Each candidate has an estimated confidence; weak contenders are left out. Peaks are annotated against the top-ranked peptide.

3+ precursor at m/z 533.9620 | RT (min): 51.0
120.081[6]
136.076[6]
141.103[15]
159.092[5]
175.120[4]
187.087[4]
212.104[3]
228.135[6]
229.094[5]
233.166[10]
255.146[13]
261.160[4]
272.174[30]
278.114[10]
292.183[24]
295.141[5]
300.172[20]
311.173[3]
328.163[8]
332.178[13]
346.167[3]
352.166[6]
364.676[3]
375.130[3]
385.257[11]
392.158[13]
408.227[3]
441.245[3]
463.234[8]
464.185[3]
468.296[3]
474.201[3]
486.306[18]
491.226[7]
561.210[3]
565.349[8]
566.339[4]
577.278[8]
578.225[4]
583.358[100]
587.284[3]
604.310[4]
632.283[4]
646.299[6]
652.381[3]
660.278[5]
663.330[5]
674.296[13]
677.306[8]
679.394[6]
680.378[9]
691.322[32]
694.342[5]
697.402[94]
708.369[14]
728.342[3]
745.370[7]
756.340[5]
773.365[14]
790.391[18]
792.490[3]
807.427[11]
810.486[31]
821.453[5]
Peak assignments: 175.120 y_1 | 272.174 y_2 | 385.257 y_3 | 486.306 y_4 | 583.358 y_5 | 292.183 y_5++ | 697.402 y_6 | 810.486 y_7 | 300.172 b_2 | 463.234 b_3 | 577.278 b_4 | 691.322 b_5 | 790.391 b_6 | 255.146 y_2-NH3 | 468.296 y_4-H2O | 565.349 y_5-H2O | 679.394 y_6-H2O | 680.378 y_6-NH3 | 674.296 b_5-NH3 | 773.365 b_6-NH3 | 663.330 a_5 | 212.104 internal-NP | 228.135 internal-IN | 229.094 internal-NN | 278.114 internal-YN | 328.163 internal-NNV | 392.158 internal-YNN | 441.245 internal-NNVI | 491.226 internal-YNNV | 136.076 Y immonium | 159.092 W immonium
Likeliest peptide: IWYNNVINPTLPR (near certain)
Mass error: +4.5 ppm; Intensity explained: 75%; Protein match: Pancreatic triacylglycerol lipase (PNLIP, P16233); Protein positions: 418-430; Protein's organism: Homo sapiens

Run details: Species: Homo sapiens. For these spectra the fragmentation method was HCD.